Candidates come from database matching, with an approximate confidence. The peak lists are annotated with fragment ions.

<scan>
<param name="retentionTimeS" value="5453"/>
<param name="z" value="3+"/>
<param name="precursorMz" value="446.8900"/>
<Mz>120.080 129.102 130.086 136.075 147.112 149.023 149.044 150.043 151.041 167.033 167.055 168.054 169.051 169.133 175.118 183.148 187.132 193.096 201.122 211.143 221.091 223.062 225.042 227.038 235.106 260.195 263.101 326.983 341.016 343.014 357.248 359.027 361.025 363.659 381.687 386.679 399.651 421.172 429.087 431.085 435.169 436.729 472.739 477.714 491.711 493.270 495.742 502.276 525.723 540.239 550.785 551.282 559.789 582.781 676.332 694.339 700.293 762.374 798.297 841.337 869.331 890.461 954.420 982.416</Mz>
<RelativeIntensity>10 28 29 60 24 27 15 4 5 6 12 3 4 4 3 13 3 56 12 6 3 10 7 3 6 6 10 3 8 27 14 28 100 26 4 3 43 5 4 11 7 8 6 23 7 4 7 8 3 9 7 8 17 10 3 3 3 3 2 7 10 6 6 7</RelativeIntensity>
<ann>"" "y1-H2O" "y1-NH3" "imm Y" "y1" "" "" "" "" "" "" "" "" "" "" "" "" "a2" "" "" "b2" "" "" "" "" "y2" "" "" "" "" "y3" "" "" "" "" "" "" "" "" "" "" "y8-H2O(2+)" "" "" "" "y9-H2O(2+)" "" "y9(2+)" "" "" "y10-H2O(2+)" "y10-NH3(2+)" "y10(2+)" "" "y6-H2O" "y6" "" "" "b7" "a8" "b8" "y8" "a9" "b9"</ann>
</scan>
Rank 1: GYDLPVDAIPIK plus a calcium ion in place of two protons (+37.947 Da), site not determined (confidence 0.90)
Protein: Nebulin (Neb, A0A571BF58)
Location: 2521-2532
Species: Mus musculus
Precursor neutral mass: 1337.648 Da

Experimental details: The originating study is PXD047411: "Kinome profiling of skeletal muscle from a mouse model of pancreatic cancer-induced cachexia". The specimen is from Mus musculus. Conditions of this sample: strain: C57BL/6J; material: quadriceps muscle; extract: multiplexed kinase inhibitor bead enrichment. The digestion used trypsin. MS2 spectra: HCD, acquired on Q Exactive HF.